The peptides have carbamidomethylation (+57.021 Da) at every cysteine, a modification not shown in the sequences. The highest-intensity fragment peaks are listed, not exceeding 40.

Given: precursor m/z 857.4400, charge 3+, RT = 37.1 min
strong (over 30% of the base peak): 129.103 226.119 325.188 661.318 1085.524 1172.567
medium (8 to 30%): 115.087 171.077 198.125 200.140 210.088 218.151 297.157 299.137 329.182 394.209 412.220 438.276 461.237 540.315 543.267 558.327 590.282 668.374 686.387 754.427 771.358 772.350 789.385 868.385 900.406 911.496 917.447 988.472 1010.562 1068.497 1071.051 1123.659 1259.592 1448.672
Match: QKLGSTAPQVLSTSSPAQQAENEAK [0.99]
Chemical formula: C107H180N32O41
Calculated mass: 2569.2984 Da
Error: -0.1 ppm
Explained intensity: 83%
Protein's organism: Homo sapiens
Assigned peaks:
218.15,y2
461.24,y4
590.28,y5
661.32,y6
789.39,y7
917.45,y8
988.47,y9
1085.52,y10
543.27,y10^2+
1172.57,y11
1259.59,y12
686.39,b7
911.50,b9
1010.56,b10
1123.66,b11
129.10,y1-18
200.14,y2-18
329.18,y3-18
771.36,y7-18
772.35,y7-17
900.41,y8-17
1068.50,y10-17
668.37,b7-18
198.13,int PQ-28
226.12,int PQ
297.16,int APQ
325.19,int PQV
438.28,int PQVL

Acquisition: The biological source of the sample is Homo sapiens. For these spectra the fragmentation method was HCD.